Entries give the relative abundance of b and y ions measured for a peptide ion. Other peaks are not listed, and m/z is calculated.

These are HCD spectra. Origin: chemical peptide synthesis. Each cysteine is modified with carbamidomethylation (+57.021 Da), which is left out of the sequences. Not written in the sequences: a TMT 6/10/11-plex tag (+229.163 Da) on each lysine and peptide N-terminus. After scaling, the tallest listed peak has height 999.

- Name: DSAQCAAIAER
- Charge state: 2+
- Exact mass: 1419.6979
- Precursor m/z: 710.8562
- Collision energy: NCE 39
m/z | rel. int. | annotation
----- | ----- | -----
175.12 | 999 | y1+
933.43 | 699 | b7+
345.20 | 579 | b1+
1076.52 | 529 | y10+
631.32 | 340 | b4+
862.39 | 330 | b6+
503.27 | 260 | b3+
791.36 | 260 | b5+
432.23 | 220 | b2+
1046.51 | 200 | b8+
375.20 | 180 | y3+
790.39 | 160 | y7+
1246.59 | 150 | b10+
989.48 | 140 | y9+
630.36 | 130 | y6+
918.45 | 120 | y8+
559.32 | 100 | y5+
1117.55 | 100 | b9+
488.28 | 80 | y4+
304.16 | 70 | y2+

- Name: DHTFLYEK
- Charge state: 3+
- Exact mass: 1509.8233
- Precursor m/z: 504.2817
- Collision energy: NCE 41
m/z | rel. int. | annotation
----- | ----- | -----
482.26 | 999 | b2+
505.32 | 910 | y2+
668.38 | 888 | y3+
376.28 | 833 | y1+
241.63 | 699 | b2++
292.16 | 655 | b3++
345.20 | 644 | b1+
583.30 | 511 | b3+
781.47 | 255 | y4+
730.37 | 211 | b4+
365.69 | 78 | b4++
843.46 | 33 | b5+
928.53 | 33 | y5+
515.29 | 11 | y6++

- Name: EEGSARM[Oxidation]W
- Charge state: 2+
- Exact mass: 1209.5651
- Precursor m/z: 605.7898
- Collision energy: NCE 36
m/z | rel. int. | annotation
----- | ----- | -----
430.23 | 999 | b6++
703.35 | 543 | b5+
632.31 | 529 | b4+
488.26 | 382 | b2+
359.21 | 338 | b1+
205.10 | 235 | y1+
545.28 | 191 | b3+
503.74 | 147 | b7++
352.13 | 88 | y2+
723.32 | 88 | y6+
852.37 | 73 | y7+
859.45 | 44 | b6+

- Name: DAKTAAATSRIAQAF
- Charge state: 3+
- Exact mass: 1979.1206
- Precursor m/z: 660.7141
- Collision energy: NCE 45
m/z | rel. int. | annotation
----- | ----- | -----
345.20 | 999 | b1+
544.33 | 799 | b7++
508.81 | 769 | b6++
166.09 | 659 | y1+
473.29 | 470 | b5++
594.85 | 400 | b8++
416.23 | 330 | b2+
437.77 | 290 | b4++
638.37 | 230 | b9++
387.25 | 220 | b3++
1106.60 | 170 | y11+
1207.64 | 170 | y12+
818.47 | 150 | y14++
964.52 | 140 | y9+
1035.56 | 140 | y10+
792.44 | 130 | y7+
237.12 | 120 | y2+
893.48 | 110 | y8+
716.42 | 80 | b10++
705.40 | 60 | y6+
1016.61 | 60 | b6+
365.18 | 40 | y3+
1087.65 | 30 | b7+

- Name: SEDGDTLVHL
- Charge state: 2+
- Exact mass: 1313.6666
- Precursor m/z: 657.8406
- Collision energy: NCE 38
m/z | rel. int. | annotation
----- | ----- | -----
269.16 | 999 | y2+
947.45 | 749 | b7+
834.37 | 729 | b6+
733.32 | 519 | b5+
1046.52 | 390 | b8+
561.27 | 240 | b3+
368.23 | 80 | y3+
317.20 | 60 | b1+
446.24 | 60 | b2+
618.29 | 40 | b4+
132.10 | 30 | y1+
582.36 | 20 | y5+